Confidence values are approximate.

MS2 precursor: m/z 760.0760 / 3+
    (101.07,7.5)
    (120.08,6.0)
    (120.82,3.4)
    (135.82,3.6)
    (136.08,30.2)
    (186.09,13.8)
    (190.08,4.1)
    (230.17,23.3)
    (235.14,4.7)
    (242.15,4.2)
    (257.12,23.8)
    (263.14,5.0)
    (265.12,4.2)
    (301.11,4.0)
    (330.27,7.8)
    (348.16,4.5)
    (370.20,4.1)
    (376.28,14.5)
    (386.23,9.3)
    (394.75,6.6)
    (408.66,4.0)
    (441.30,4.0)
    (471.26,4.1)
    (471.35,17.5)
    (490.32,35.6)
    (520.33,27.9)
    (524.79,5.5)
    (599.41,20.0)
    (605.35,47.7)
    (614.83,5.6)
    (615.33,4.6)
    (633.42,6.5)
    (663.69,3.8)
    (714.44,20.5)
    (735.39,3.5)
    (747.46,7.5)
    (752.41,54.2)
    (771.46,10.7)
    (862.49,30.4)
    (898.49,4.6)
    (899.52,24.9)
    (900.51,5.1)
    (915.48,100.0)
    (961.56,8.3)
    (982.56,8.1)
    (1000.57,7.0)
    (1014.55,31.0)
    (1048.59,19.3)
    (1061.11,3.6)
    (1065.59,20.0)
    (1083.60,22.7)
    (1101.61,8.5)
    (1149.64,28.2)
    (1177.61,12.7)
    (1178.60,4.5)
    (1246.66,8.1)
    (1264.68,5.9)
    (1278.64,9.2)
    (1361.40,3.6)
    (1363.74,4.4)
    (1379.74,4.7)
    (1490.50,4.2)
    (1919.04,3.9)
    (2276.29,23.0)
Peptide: K[TMT6plex]IQDGQTTYVYFDNK[TMT6plex] - 99%
Mods: a TMT 6/10/11-plex tag on K1 and a TMT 6/10/11-plex tag on K15
Molecular formula: C98[13C]8H162N22[15N]2O31
Mass error: +0.6 ppm
Matched intensity: 67%
Protein match: Junctional adhesion molecule C (Jam3, Q9D8B7)
Observed mass: 2277.206 Da
Stretches of unproven order: K1-I2
Annotation:
    (101.07,7.5) "imm. Q"
    (120.08,6.0) "imm. F"
    (120.82,3.4) "?"
    (135.82,3.6) "?"
    (136.08,30.2) "imm. Y"
    (186.09,13.8) "int(GQ)"
    (190.08,4.1) "?"
    (230.17,23.3) "tag ion"
    (235.14,4.7) "int(YV-28)"
    (242.15,4.2) "int(IQ)"
    (257.12,23.8) "?"
    (263.14,5.0) "int(YV)"
    (265.12,4.2) "int(TY)"
    (301.11,4.0) "int(QDG)"
    (330.27,7.8) "a1"
    (348.16,4.5) "?"
    (370.20,4.1) "?"
    (376.28,14.5) "y1"
    (386.23,9.3) "b5(2+)"
    (394.75,6.6) "?"
    (408.66,4.0) "?"
    (441.30,4.0) "?"
    (471.26,4.1) "?"
    (471.35,17.5) "b2"
    (490.32,35.6) "y2"
    (520.33,27.9) "?"
    (524.79,5.5) "?"
    (599.41,20.0) "b3"
    (605.35,47.7) "y3"
    (614.83,5.6) "?"
    (615.33,4.6) "?"
    (633.42,6.5) "?"
    (663.69,3.8) "?"
    (714.44,20.5) "b4"
    (735.39,3.5) "y4-17"
    (747.46,7.5) "?"
    (752.41,54.2) "y4"
    (771.46,10.7) "b5"
    (862.49,30.4) "?"
    (898.49,4.6) "?"
    (899.52,24.9) "b6"
    (900.51,5.1) "?"
    (915.48,100.0) "y5"
    (961.56,8.3) "?"
    (982.56,8.1) "b7-18"
    (1000.57,7.0) "b7"
    (1014.55,31.0) "y6"
    (1048.59,19.3) "?"
    (1061.11,3.6) "?"
    (1065.59,20.0) "?"
    (1083.60,22.7) "b8-18"
    (1101.61,8.5) "b8"
    (1149.64,28.2) "?"
    (1177.61,12.7) "y7"
    (1178.60,4.5) "?"
    (1246.66,8.1) "b9-18"
    (1264.68,5.9) "b9"
    (1278.64,9.2) "y8"
    (1361.40,3.6) "?"
    (1363.74,4.4) "b10"
    (1379.74,4.7) "?"
    (1490.50,4.2) "?"
    (1919.04,3.9) "?"
    (2276.29,23.0) "?"

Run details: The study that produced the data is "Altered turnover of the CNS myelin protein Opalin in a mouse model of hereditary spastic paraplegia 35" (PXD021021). The biological material was derived from Mus musculus. Experimental condition: material: brain myelin; mixed conditions: wild type and FA2H knockout at 6, 13 and 17 months. Cleaved with trypsin. The mass spectrometer was LTQ Orbitrap Velos. The software merged each recognised isotope cluster into one peak at charge 1.